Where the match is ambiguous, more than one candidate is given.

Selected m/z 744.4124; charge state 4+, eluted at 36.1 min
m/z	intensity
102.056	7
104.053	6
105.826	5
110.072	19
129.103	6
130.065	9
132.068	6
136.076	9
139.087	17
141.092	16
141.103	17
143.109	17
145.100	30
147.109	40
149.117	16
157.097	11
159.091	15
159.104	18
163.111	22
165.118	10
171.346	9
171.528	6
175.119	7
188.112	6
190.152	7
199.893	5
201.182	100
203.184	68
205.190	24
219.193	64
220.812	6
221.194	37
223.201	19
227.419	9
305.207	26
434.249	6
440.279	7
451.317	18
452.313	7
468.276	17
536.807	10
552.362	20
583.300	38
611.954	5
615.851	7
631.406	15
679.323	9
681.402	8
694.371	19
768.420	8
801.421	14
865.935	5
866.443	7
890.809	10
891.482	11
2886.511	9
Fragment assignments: 451.317 y1 +K(itraq8), 552.362 y2 +T, 681.402 y3 +E, 468.276 b1 +(itraq8)-Y, 583.300 b2 +D, 536.807 b4^2+ +GK(itraq8), 694.371 b6^2+ +WE, 801.421 b8^2+ +VD, 865.935 b9^2+ +E, 440.279 a1, 102.056 E immonium, 104.053 M immonium, 136.076 Y immonium, 159.091 W immonium, 866.443 b9^2+ M+1
Best match: (itraq8)-YDGK(itraq8)WEVDEMK(itraq8)ETK(itraq8) - secure, 99%
Mods: an iTRAQ 8-plex tag on the N-terminus, an iTRAQ 8-plex tag on K4, an iTRAQ 8-plex tag on K11 and an iTRAQ 8-plex tag on K14 | Calculated mass: 2973.6192 Da | Mass error: +0.4 ppm | Backbone bonds with an ion: 9 of 13 | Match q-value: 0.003 | Observed mass: 2973.620 Da | Order taken from the database: G3-K4, W5-E6, V7-D8, M10-K11

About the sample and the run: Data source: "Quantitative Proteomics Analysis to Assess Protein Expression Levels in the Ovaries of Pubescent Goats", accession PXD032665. Species sampled: Capra hircus. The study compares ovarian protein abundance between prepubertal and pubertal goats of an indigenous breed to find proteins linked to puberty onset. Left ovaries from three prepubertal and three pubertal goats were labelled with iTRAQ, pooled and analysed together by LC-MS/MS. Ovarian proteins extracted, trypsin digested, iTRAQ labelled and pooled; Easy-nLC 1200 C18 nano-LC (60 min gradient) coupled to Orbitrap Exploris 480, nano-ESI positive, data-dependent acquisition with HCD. Sample conditions: strain: Anhui white goat; material: ovary; itraq mix: prepubertal and pubertal ovaries. Peptides were produced with trypsin as the protease.